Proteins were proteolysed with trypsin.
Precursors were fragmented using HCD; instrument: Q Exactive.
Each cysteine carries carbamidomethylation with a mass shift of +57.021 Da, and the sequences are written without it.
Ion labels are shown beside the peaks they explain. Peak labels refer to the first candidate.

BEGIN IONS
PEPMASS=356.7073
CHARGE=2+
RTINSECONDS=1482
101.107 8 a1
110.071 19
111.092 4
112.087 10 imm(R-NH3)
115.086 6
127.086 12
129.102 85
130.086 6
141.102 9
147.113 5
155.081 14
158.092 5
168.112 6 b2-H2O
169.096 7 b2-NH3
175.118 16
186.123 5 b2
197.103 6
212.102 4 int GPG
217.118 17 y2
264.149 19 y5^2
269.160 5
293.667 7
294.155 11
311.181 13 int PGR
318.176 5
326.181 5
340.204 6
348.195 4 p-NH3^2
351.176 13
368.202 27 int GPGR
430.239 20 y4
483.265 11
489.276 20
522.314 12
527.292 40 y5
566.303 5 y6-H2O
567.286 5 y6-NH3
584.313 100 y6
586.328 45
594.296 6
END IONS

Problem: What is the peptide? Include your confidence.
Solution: {"KGPGRPT": "99%"}

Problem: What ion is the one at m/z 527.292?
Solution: It is y5 at m/z 527.292: the last 5 residues (PGRPT), charge 1+.

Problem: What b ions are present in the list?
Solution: b2.

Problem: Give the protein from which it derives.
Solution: High mobility group protein B2 (HMGB2, P26583, Homo sapiens), residues 173 to 179.

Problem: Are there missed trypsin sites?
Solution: Yes, 1: after K1.